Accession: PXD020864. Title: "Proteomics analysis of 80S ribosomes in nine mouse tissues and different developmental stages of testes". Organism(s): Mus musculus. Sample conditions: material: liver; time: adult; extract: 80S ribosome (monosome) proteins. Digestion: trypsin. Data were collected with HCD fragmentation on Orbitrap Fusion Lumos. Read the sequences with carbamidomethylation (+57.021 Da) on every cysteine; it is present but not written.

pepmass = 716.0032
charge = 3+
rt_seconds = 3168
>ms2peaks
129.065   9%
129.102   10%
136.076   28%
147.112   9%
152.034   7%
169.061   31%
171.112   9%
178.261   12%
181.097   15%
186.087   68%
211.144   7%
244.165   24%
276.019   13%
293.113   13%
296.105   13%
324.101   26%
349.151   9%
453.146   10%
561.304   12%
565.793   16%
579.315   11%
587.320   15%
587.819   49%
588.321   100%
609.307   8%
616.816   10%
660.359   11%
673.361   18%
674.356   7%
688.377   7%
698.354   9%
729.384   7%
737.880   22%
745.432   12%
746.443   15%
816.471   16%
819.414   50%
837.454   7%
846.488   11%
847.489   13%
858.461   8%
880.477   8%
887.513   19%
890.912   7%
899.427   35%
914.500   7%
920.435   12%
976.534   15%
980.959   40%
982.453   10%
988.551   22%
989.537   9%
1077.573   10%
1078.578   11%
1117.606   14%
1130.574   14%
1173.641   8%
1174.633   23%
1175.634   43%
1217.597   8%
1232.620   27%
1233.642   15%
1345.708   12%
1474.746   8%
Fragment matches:
129.102	y1-H2O
136.076	immonium Y
147.112	y1
169.061	b2-NH3
171.112	int. AV
186.087	b2
244.165	y2
293.113	int. YE
296.105	int. YC-CO
324.101	int. YC
349.151	b3
453.146	int. CYE
561.304	y5
616.816	y11²⁺
673.361	y12²⁺
737.880	y13²⁺
816.471	y7
819.414	y14²⁺
887.513	y8
890.912	y15-NH3²⁺
899.427	y15²⁺
980.959	y16²⁺
988.551	y9
1117.606	y10
1232.620	y11
1345.708	y12
1474.746	y13
Possible identities:
1. GQYCYELDETAVRPGYPK [0.99]
Mods: only the fixed ones; Elemental formula: C95H140N24O31S; Error: +1.9 ppm; Intensity explained: 50%; Backbone bonds with an ion: 13 of 17; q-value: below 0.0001; Protein: Vitronectin (Vtn, P29788); Residues: 176-193; Species: Mus musculus; Measured neutral mass: 2144.988 Da; Residues whose order the peaks leave open: G1-Q2, V12-R13, P14-Y16